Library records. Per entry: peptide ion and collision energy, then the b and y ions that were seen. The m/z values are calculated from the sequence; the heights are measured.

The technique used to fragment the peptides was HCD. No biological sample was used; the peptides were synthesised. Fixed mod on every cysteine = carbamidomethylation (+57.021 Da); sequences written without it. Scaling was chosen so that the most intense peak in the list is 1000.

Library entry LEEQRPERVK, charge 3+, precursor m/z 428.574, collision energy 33
(147.113 : 30) y1
(243.134 : 60) b2
(402.282 : 30) y3
(456.772 : 260) y7^2
(521.294 : 550) y8^2
(585.815 : 1000) y9^2
(628.378 : 140) y5

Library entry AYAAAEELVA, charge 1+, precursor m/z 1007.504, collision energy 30
(189.123 : 50) y2
(235.108 : 370) b2
(306.145 : 1000) b3
(377.182 : 750) b4
(448.219 : 430) b5
(577.262 : 550) b6
(706.304 : 780) b7
(819.388 : 300) b8
(918.457 : 30) b9

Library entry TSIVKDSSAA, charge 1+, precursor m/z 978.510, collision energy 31
(189.087 : 260) b2
(302.171 : 910) b3
(401.239 : 540) b4
(578.278 : 1000) y6
(644.361 : 670) b6
(677.346 : 360) y7
(731.393 : 420) b7
(818.425 : 300) b8

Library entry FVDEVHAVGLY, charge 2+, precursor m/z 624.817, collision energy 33
(182.081 : 1000) y1
(247.144 : 400) b2
(295.165 : 140) y2
(352.187 : 40) y3
(362.171 : 130) b3
(364.174 : 50) b6^2
(399.693 : 60) b7^2
(451.255 : 20) y4
(477.738 : 50) b9^2
(491.214 : 110) b4
(522.292 : 30) y5
(590.282 : 70) b5
(659.351 : 260) y6
(727.341 : 270) b6
(758.420 : 90) y7
(798.378 : 430) b7
(887.462 : 50) y8
(897.446 : 240) b8
(954.468 : 520) b9
(1002.489 : 500) y9
(1067.552 : 110) b10
(1101.557 : 70) y10

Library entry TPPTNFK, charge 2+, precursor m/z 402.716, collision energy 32
(147.113 : 90) y1
(199.108 : 180) b2
(294.181 : 80) y2
(303.666 : 100) y5^2
(352.192 : 390) y6^2
(408.224 : 150) y3
(509.272 : 170) y4
(606.325 : 1000) y5
(703.377 : 110) y6

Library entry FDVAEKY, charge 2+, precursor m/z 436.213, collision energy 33
(182.081 : 180) y1
(263.103 : 930) b2
(310.176 : 1000) y2
(362.171 : 120) b3
(433.208 : 20) b4
(439.219 : 270) y3
(510.256 : 540) y4
(609.324 : 390) y5
(724.351 : 350) y6

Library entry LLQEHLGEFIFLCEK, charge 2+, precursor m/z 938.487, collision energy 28
(147.113 : 91) y1
(227.175 : 91) b2
(276.155 : 182) y2
(355.234 : 182) b3
(436.186 : 636) y3
(484.277 : 182) b4
(549.270 : 364) y4
(621.336 : 545) b5
(696.339 : 545) y5
(696.853 : 364) y11^2
(734.420 : 727) b6
(761.374 : 182) y12^2
(791.441 : 91) b7
(809.423 : 182) y6
(825.403 : 545) y13^2
(881.945 : 182) y14^2
(920.484 : 273) b8
(956.491 : 273) y7
(1067.552 : 273) b9
(1085.534 : 91) y8
(1142.555 : 1000) y9
(1180.636 : 364) b10
(1255.639 : 455) y10
(1327.704 : 273) b11
(1392.698 : 364) y11
(1440.789 : 182) b12
(1521.741 : 182) y12